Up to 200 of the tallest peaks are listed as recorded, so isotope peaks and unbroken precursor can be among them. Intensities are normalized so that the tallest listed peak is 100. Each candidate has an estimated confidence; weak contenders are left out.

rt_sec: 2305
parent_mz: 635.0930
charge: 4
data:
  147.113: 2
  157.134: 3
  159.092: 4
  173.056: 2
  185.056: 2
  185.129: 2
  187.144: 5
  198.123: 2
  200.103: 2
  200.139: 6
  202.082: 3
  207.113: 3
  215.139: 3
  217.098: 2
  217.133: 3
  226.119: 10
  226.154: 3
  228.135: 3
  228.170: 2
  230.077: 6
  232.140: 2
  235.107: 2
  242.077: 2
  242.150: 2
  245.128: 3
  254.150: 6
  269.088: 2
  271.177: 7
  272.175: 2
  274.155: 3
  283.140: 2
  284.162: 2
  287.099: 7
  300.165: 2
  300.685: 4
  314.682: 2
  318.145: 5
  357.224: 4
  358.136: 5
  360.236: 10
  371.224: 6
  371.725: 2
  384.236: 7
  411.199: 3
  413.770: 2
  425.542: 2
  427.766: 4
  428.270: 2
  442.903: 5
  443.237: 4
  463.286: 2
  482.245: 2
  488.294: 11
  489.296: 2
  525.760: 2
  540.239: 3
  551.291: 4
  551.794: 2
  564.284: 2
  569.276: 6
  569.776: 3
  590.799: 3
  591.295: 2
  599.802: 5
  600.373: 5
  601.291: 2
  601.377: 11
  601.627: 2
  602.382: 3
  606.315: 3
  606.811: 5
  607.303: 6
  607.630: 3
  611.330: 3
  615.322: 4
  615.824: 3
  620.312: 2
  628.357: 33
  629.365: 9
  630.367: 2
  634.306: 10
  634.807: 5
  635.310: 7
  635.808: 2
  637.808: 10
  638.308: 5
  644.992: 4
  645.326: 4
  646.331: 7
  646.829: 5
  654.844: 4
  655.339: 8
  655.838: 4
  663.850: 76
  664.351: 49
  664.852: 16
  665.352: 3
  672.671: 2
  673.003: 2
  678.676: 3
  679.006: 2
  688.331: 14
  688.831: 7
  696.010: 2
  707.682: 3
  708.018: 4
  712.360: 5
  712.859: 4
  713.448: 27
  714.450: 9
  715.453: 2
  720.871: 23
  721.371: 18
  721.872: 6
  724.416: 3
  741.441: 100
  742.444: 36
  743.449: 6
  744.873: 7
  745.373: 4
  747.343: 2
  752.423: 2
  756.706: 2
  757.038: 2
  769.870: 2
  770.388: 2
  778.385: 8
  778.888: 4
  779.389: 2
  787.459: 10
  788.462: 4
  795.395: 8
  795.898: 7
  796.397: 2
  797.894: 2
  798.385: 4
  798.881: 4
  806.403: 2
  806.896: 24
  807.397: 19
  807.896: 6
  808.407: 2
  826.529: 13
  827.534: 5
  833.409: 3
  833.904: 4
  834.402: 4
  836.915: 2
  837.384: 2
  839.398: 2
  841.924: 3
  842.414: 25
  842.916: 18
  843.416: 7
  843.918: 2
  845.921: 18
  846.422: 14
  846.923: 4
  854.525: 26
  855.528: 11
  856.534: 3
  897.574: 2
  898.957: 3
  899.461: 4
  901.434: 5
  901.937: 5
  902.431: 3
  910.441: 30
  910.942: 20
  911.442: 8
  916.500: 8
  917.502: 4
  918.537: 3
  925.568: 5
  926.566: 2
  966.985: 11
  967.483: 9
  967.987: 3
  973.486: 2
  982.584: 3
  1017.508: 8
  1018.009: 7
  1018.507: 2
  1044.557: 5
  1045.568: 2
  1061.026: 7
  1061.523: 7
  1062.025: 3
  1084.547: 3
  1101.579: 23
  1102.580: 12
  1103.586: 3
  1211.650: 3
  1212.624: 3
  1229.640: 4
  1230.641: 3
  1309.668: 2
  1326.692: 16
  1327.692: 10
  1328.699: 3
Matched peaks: y1 = 147.113; internal IA-CO = 157.134; immonium W = 159.092; internal GN(+0.98) = 173.056; internal IA = 185.129; internal PQ-CO = 198.123; a2 = 200.139; internal N(+0.98)N-CO = 202.082; internal PF-CO = 217.133; internal PQ = 226.119; b2 = 228.135; internal N(+0.98)N = 230.077; b4-H2O++ = 232.140; internal LQ = 242.150; internal PF = 245.128; internal PQG = 283.140; internal GN(+0.98)N = 287.099; b5++ = 314.682; internal AGN(+0.98)N = 358.136; y3 = 360.236; b6++ = 371.224; b6++ 13C = 371.725; b3 = 384.236; internal PQGQ = 411.199; b7++ = 427.766; b7++ 13C = 428.270; y11+++ = 442.903; y11+++ 13C = 443.237; b8++ = 463.286; y4 = 488.294; y4 13C = 489.296; internal PQGQE = 540.239; y9++ = 551.291; y9++ 13C = 551.794; y5 = 601.377; y5 13C = 602.382; y10-H2O++ = 606.315; y10-NH3++ = 606.811; b5-NH3 = 611.330; y10++ = 615.322; y10++ 13C = 615.824; b5 = 628.357; b5 13C = 629.365; b5 13C2 = 630.367; y11-NH3++ = 655.339; y11-NH3++ 13C = 655.838; y11++ = 663.850; y11++ 13C = 664.351; y11++ 13C2 = 664.852; y11++ 13C3 = 665.352; y12-NH3++ = 712.360; y12-NH3++ 13C = 712.859; a6 = 713.448; a6 13C = 714.450; a6 13C2 = 715.453; y12++ = 720.871; y12++ 13C = 721.371; y12++ 13C2 = 721.872; b6-NH3 = 724.416; b6 = 741.441; b6 13C = 742.444; b6 13C2 = 743.449; y13-NH3++ = 769.870; y13++ = 778.385; y13++ 13C = 778.888; y13++ 13C2 = 779.389; y6 = 787.459; y6 13C = 788.462; y14-H2O++ = 797.894; y14-NH3++ = 798.385; y14-NH3++ 13C = 798.881; y14++ = 806.896; y14++ 13C = 807.397; y14++ 13C2 = 807.896; a7 = 826.529; a7 13C = 827.534; y15-H2O++ = 833.409; y15-NH3++ = 833.904; y15-NH3++ 13C = 834.402; y15++ = 842.414; y15++ 13C = 842.916; y15++ 13C2 = 843.416; y15++ 13C3 = 843.918; b7 = 854.525; b7 13C = 855.528; b7 13C2 = 856.534; a8 = 897.574; y16++ = 898.957; y16++ 13C = 899.461; y7 = 916.500; y7 13C = 917.502; b8 = 925.568; b8 13C = 926.566; b9 = 982.584; y8 = 1044.557; y8 13C = 1045.568; y9-NH3 = 1084.547; y9 = 1101.579; y9 13C = 1102.580; y9 13C2 = 1103.586; b11 = 1211.650; y10 = 1229.640; y10 13C = 1230.641; y11-NH3 = 1309.668; y11 = 1326.692; y11 13C = 1327.692; y11 13C2 = 1328.699
Sequence: NLRPFLIAGN(+0.98)NPQGQEWLQGRK (highly likely, 90%) or NLRPFLIAGNN(+0.98)PQGQEWLQGRK (less likely, 10%)
Chemical formula: C113H177N35O32 | Error: +5.1 ppm | Share of listed intensity explained: 68% | Cleavages seen: 18 of 21 | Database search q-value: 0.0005 | Protein: 12S seed storage protein CRB (CRB, P15456) | Taxon: Arabidopsis thaliana | Observed mass: 2536.343 Da

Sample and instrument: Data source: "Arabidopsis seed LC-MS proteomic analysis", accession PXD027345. Biological source: Arabidopsis thaliana. Sample conditions: strain: Columbia-0; material: germinating seeds; genotype: wild type; extract: total protein, chloroform/methanol precipitation, tryptic digest. Peptides were generated by digestion with trypsin. Which instrument and fragmentation? Q Exactive HF and HCD.